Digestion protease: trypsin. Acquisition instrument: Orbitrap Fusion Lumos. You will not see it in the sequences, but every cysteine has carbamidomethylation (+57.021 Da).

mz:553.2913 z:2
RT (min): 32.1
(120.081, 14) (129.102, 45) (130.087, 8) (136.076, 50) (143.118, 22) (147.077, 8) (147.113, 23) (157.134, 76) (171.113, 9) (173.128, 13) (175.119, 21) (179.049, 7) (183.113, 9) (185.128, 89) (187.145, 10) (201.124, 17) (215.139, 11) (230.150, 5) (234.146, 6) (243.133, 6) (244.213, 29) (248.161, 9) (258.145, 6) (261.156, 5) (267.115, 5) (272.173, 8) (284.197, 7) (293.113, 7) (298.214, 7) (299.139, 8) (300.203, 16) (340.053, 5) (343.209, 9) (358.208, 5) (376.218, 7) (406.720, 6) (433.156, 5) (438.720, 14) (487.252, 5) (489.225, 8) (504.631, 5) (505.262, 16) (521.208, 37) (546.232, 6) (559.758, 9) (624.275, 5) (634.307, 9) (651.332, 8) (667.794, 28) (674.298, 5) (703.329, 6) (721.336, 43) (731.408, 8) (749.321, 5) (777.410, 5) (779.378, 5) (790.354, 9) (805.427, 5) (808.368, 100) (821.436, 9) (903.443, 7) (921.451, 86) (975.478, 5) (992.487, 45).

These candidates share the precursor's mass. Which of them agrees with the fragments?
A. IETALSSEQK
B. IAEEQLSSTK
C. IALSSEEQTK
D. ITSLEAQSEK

C (IALSSEEQTK). Count of matched b and y ions: 3 for A, 5 for B, 11 for C and 3 for D.

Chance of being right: 99%
Assignments: 808.368 = y7; 185.128 = b2; 921.451 = y8; 157.134 = a2; 129.102 = y1-18; 992.487 = y9; 721.336 = y6; 147.113 = y1; 201.124 = int LS; 505.262 = y4; 173.128 = int LS-28; 634.307 = y5; 183.113 = int LS-18; 248.161 = y2; 790.354 = y7-18; 130.087 = y1-17; 298.214 = b3; 376.218 = y3; 903.443 = y8-18; 703.329 = y6-18; 230.150 = y2-18; 433.156 = int SSEE; 487.252 = y4-18; 358.208 = y3-18